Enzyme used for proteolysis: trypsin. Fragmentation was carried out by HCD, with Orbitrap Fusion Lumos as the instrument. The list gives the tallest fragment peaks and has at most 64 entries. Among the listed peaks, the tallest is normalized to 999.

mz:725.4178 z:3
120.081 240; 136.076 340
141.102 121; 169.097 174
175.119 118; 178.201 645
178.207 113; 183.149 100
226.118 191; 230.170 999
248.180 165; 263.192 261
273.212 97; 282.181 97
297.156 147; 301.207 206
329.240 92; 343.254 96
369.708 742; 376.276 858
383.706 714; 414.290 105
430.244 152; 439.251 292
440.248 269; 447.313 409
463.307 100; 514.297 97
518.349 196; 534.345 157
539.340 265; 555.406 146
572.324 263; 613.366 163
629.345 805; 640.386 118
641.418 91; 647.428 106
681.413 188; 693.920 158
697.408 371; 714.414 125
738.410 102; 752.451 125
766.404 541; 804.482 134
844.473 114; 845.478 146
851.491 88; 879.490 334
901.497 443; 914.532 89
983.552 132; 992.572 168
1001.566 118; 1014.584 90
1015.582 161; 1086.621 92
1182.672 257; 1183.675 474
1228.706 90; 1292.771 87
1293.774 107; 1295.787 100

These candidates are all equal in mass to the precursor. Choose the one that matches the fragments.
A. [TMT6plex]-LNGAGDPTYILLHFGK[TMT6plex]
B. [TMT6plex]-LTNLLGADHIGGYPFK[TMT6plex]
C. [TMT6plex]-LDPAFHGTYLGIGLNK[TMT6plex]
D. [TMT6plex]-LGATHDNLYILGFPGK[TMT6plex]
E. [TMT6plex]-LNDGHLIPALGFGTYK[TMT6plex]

E fits best.

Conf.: very high, 99%
Explained peaks:
* 120.081 = imm. F
* 136.076 = imm. Y
* 141.102 = internal PA-CO
* 169.097 = internal PA
* 230.170 = whole tag
* 282.181 = internal IPA
* 343.254 = b1
* 376.276 = y1
* 383.706 = b5++
* 440.248 = b6++
* 539.340 = y2
* 572.324 = b3
* 629.345 = b4
* 640.386 = y3
* 697.408 = y4
* 738.410 = a5
* 766.404 = b5
* 844.473 = y5
* 851.491 = a6
* 879.490 = b6
* 901.497 = y6
* 992.572 = b7
* 1014.584 = y7
* 1182.672 = y9